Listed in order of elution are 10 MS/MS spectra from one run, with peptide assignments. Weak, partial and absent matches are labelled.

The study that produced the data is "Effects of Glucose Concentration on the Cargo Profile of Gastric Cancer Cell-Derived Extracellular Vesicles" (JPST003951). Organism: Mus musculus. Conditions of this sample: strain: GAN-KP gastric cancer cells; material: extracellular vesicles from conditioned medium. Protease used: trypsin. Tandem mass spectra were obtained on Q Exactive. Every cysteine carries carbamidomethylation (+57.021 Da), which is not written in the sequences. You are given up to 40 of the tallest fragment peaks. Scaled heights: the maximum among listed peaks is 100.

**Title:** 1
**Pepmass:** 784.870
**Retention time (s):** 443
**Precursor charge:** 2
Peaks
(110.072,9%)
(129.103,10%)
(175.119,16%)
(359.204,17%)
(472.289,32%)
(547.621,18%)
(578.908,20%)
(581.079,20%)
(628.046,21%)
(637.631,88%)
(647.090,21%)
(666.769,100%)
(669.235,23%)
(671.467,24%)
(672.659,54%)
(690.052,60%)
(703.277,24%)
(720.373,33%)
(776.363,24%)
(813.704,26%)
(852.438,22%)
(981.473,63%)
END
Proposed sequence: [+42.0106]-SSENKEQHDLSPR
Conf.: fairly confident
Alternatives: -
Modifications: acetylation on the N-terminus
Species: Mus musculus
Observed mass: 1567.725 Da
Order taken from the database: S1-K5, Q7-D9, S11-P12
Ions assigned: imm. H = 110.07 | y1 = 175.12 | y3 = 359.20 | y4 = 472.29 | precursor-NH3++ = 776.36 | y7 = 852.44 | y8 = 981.47

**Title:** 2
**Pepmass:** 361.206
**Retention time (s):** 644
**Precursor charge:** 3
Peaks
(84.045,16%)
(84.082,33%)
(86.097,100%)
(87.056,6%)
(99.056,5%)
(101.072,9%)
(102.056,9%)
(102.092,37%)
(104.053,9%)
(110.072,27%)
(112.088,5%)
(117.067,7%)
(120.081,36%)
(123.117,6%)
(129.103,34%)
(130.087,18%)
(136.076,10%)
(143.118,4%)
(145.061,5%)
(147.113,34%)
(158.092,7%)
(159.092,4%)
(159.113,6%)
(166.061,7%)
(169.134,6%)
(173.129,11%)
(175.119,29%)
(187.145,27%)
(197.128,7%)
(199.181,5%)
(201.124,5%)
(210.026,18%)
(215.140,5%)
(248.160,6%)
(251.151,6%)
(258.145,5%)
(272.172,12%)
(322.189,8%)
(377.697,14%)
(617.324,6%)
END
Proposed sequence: TIIHNINEK
Conf.: confident
Alternatives: -
Modifications: none
Species: Mus musculus
Observed mass: 1080.596 Da
Order taken from the database: T1-I2, N5-E8
Ions assigned: imm. E-H2O = 84.05 | imm. K-NH3 = 84.08 | imm. L/I = 86.10 | imm. N = 87.06 | imm. E = 102.06 | imm. H = 110.07 | y1-H2O = 129.10 | y1-NH3 = 130.09 | y1 = 147.11 | a2 = 187.15 | b2-H2O = 197.13 | b2 = 215.14 | internal IH = 251.15 | y2-H2O = 258.15 | y6++ = 377.70 | y5 = 617.32

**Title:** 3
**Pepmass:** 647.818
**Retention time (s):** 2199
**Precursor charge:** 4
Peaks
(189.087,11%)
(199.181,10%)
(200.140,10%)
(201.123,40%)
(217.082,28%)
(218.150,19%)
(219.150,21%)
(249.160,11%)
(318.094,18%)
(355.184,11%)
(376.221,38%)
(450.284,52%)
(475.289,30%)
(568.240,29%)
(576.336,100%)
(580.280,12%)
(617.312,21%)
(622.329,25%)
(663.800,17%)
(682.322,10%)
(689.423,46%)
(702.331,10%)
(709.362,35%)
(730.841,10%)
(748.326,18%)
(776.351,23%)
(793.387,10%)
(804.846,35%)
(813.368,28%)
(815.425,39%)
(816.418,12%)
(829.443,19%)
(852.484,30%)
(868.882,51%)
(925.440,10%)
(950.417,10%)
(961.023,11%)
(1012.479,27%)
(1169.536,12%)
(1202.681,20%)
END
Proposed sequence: DSDLHWETARDPAGGQYLTVSAAK
Conf.: fairly confident
Alternatives: -
Modifications: none
Species: Mus musculus
Observed mass: 2587.243 Da
Order taken from the database: D1-D3, L4-H5, W6-D11, P12-G14, S21-A22, A23-K24
Ions assigned: y2-H2O = 200.14 | y2-NH3 = 201.12 | y2 = 218.15 | b3 = 318.09 | y4 = 376.22 | y5 = 475.29 | b5 = 568.24 | y6 = 576.34 | b11++ = 663.80 | y7 = 689.42 | b14++ = 776.35 | b15++ = 804.85 | y8 = 852.48 | b16++ = 868.88 | b17++ = 950.42

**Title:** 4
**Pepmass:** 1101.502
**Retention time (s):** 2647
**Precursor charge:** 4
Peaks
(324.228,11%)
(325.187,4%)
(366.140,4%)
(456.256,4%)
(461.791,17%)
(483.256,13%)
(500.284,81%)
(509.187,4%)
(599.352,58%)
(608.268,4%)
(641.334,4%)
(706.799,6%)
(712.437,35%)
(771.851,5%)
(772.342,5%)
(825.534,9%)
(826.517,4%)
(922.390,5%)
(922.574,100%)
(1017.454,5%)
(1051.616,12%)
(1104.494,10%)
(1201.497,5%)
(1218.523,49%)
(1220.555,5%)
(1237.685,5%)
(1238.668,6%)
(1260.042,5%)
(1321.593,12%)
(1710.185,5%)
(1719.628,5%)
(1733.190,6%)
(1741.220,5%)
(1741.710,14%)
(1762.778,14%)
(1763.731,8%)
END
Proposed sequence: VRAEGQSCESNPNLGYPCNHVM[+15.9949]LSCCEGEEPLIVPEVR
Conf.: fairly confident
Alternatives: -
Modifications: oxidation on M22
Species: Mus musculus
Observed mass: 4401.979 Da
Order taken from the database: V1-E4, G5-Q6, S7-E9, P12-L14, G15-Y16, P17-E27, G28-E29, P35-R38
Ions assigned: internal PLI = 324.23 | internal PNL = 325.19 | b4 = 456.26 | y8++ = 461.79 | y4-NH3 = 483.26 | y4 = 500.28 | y5 = 599.35 | b6 = 641.33 | b13-NH3++ = 706.80 | y6 = 712.44 | b14++ = 771.85 | y7 = 825.53 | y8 = 922.57 | b9 = 1017.45 | y9 = 1051.62 | b10 = 1104.49 | b11-NH3 = 1201.50 | b11 = 1218.52 | y11 = 1237.69 | b30++ = 1741.22 | b30++ M+1 = 1741.71 | b16 = 1762.78

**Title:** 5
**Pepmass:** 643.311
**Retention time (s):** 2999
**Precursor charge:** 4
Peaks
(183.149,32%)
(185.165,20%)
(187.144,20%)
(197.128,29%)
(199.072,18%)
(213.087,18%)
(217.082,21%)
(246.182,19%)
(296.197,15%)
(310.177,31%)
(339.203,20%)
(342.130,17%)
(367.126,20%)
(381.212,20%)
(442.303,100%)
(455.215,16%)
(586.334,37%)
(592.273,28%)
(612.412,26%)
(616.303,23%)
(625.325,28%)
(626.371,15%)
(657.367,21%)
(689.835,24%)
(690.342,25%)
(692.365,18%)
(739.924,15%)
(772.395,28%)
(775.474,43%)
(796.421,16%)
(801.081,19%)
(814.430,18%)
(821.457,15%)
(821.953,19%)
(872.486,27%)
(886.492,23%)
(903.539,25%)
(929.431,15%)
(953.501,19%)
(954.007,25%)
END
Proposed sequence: EGSEAASKGDFLFSSDHLIEMATK
Conf.: tentative
Alternatives: -
Observed mass: 2569.215 Da
Ions assigned: y11++ = 616.30 | y12++ = 689.84 | y12++ M+1 = 690.34 | y6 = 692.37
Further peaks fit a co-eluting peptide: VLQSLGSEPIQYAVPVVK [z=3] - y2 = 246.18 | y4 = 442.30 | y6 = 612.41 | y7 = 775.47 | b8 = 814.43

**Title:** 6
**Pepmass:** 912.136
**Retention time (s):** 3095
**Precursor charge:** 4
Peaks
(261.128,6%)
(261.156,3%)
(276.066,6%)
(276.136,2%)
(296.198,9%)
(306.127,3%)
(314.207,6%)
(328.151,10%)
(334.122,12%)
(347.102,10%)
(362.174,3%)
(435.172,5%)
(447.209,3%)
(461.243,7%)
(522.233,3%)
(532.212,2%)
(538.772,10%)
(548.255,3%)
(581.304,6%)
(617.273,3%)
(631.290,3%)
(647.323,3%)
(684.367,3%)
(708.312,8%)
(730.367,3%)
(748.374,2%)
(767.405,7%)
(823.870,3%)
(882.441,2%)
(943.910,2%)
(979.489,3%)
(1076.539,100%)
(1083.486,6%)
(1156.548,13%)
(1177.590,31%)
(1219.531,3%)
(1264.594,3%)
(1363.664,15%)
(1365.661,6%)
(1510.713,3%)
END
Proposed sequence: CDAACVSLGNCCLDFQETCVEPTHIWTCNK
Conf.: tentative
Alternatives: -
Observed mass: 3644.515 Da
Ions assigned: y2 = 261.16 | b2 = 276.07 | b3 = 347.10 | y4 = 522.23 | y5 = 708.31 | y9 = 1156.55 | y19++ = 1219.53

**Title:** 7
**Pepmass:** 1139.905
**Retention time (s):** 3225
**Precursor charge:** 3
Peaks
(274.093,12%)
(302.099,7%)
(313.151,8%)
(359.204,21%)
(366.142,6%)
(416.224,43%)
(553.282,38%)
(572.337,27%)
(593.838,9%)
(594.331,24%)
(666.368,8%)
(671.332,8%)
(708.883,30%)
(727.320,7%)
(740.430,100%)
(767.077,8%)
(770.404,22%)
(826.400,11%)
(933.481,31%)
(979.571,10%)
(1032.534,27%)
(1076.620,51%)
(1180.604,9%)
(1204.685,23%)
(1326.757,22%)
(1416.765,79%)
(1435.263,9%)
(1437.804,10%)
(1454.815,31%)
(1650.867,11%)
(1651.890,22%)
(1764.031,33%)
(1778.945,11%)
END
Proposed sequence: KEEVGGAVYVFM[+15.9949]NQAGASFPDQPSLLLHGPSR
Conf.: fairly confident
Alternatives: -
Modifications: oxidation on M12
Species: Mus musculus
Observed mass: 3416.693 Da
Order taken from the database: K1-A7, F11-A15, G16-A17, S18-F19, P20-D21, S24-L26, P30-R32
Ions assigned: internal QPS = 313.15 | y3 = 359.20 | y4 = 416.22 | y5 = 553.28 | y11-H2O++ = 593.84 | y11-NH3++ = 594.33 | y6 = 666.37 | b7 = 671.33 | y13++ = 708.88 | b8 = 770.40 | b9 = 933.48 | y9 = 979.57 | b10 = 1032.53 | y10 = 1076.62 | y11 = 1204.69 | y13 = 1416.77 | y15 = 1650.87 | y17 = 1778.95

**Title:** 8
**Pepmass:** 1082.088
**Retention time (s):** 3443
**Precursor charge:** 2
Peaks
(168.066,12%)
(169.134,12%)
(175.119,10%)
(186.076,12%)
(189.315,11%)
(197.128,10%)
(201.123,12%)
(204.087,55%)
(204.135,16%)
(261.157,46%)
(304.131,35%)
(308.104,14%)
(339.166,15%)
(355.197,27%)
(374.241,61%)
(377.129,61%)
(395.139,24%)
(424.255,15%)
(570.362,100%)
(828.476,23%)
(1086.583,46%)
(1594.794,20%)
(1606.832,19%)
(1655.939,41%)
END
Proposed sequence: FCSLPEKGTLIEAFPVLGGK
Conf.: fairly confident
Alternatives: -
Modifications: only the fixed ones
Species: Mus musculus
Observed mass: 2162.161 Da
Order taken from the database: F1-C2, P5-F14, P15-V16, G19-K20
Ions assigned: internal PV-CO = 169.13 | internal PV = 197.13 | internal SL = 201.12 | y2 = 204.14 | y3 = 261.16 | b2 = 308.10 | internal PEK = 355.20 | y4 = 374.24 | b3-H2O = 377.13 | b3 = 395.14 | internal PVLGG = 424.26 | y6 = 570.36 | y16++ = 828.48 | y16 = 1655.94

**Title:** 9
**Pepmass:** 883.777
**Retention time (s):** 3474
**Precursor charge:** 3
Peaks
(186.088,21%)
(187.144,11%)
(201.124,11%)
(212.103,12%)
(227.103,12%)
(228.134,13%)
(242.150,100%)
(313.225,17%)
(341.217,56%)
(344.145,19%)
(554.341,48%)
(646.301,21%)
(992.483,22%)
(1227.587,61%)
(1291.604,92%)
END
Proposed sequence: AGLVVEDALFETLPSDVREQM[+15.9949]KAD
Conf.: tentative
Alternatives: -
Observed mass: 2648.309 Da
Ions assigned: b3 = 242.15 | a4 = 313.23 | b4 = 341.22 | internal VED = 344.15 | y11++ = 646.30 | y8 = 992.48 | y11 = 1291.60

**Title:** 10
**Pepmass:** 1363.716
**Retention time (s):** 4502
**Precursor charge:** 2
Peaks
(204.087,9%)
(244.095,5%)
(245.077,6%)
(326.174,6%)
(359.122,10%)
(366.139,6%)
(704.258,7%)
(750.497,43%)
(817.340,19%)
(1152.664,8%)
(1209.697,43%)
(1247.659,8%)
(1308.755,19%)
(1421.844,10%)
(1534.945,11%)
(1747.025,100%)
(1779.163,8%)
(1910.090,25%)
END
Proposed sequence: MDVDENLYPDLLVGSLSDHIVLLR
Conf.: fairly confident
Alternatives: -
Modifications: none
Species: Mus musculus
Observed mass: 2725.417 Da
Order taken from the database: M1-N6, P9-D10, S15-D18, H19-R24
Ions assigned: internal EN = 244.10 | internal DE = 245.08 | internal PDL = 326.17 | internal DEN = 359.12 | b6 = 704.26 | y6 = 750.50 | b7 = 817.34 | y10 = 1152.66 | y11 = 1209.70 | y12 = 1308.76 | y13 = 1421.84 | y14 = 1534.95 | y16 = 1747.03 | y17 = 1910.09